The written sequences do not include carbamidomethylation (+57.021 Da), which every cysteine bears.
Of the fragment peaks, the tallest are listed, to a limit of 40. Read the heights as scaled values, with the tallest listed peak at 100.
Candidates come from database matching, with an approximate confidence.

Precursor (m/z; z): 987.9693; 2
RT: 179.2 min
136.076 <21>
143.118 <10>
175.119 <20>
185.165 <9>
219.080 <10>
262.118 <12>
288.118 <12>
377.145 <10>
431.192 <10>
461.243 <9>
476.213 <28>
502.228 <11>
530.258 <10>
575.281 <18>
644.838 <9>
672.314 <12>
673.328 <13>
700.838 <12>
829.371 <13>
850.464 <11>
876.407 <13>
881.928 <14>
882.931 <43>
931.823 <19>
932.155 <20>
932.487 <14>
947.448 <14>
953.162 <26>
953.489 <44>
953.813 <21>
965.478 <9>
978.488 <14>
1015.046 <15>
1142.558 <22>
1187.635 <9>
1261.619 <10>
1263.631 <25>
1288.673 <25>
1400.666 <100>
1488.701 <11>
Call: VDFNVPLNEAGAITDDT(fo)R (prob. 0.20); VDFNVPLNEAGAIT(fo)DDTR (prob. 0.20)
The peaks do not settle the modification site.
What each peak is, taking the likeliest candidate: 175.119 (y1) | 876.407 (y8) | 947.448 (y9) | 1400.666 (y13) | 700.838 (y13++) | 476.213 (b4) | 575.281 (b5) | 377.145 (int(DFN))

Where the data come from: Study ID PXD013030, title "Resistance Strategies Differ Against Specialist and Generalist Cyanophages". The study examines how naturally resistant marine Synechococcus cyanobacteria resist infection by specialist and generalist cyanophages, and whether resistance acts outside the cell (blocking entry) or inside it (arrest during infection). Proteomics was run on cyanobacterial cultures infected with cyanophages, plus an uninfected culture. Sample conditions: organism: Synechococcus; treatment: uninfected. enzyme=trypsin. Instrument = Q Exactive; fragmentation = HCD.